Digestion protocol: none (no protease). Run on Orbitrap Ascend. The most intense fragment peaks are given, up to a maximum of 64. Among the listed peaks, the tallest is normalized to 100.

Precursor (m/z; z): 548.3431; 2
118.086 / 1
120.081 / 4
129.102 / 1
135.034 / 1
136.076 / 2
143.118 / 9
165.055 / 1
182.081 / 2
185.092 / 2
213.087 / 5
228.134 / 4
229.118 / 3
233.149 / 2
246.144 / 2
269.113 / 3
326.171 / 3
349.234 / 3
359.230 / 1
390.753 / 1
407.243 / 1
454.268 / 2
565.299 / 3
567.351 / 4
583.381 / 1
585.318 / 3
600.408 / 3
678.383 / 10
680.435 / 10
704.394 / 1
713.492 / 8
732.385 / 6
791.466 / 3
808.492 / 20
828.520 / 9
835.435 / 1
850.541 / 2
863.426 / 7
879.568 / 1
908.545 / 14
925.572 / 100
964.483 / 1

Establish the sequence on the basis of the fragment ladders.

The 2+ precursor at m/z 548.3431 corresponds to a neutral mass of 1094.672 Da.

Stepping through the y ions from the C-terminus, beginning from water plus a proton (19.018):
y1 118.086: +99.068 = V
y2 246.144: +128.058 = Q
y3 359.230: +113.086 = L/I
y5 600.408: +241.178 = possibly K + L/I (order not shown)
y6 713.492: +113.084 = L/I
y7 828.520: +115.028 = D
y8 925.572: +97.052 = P
MH+ exceeds the last y ion by 170.11, corresponding to possibly A + V, or G + L/I (order not shown)

So far the sequence reads [170.11 Da]PDL[241.178 Da]LQV, with masses in place of the unread parts. I and L are not distinguished.

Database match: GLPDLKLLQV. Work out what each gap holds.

170.11 = GL (calculated 170.106)
241.178 = KL (calculated 241.179)
Total: 1094.670 Da calculated, 1094.672 Da from the precursor.

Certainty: 99%
Peak annotations: y1 +V 118.086, y2 +Q 246.144, y3 +L 359.230, y5 +KL 600.408, y6 +L 713.492, y7 +D 828.520, y8 +P 925.572, b8 850.541, y2-H2O 228.134, y2-NH3 229.118, y5-NH3 583.381, y8-NH3 908.545, a2 143.118, int(PD-CO) 185.092, int(PD) 213.087, int(LPD) 326.171, int(PDLK) 454.268, int(PDLKL) 567.351, int(PDLKLL) 680.435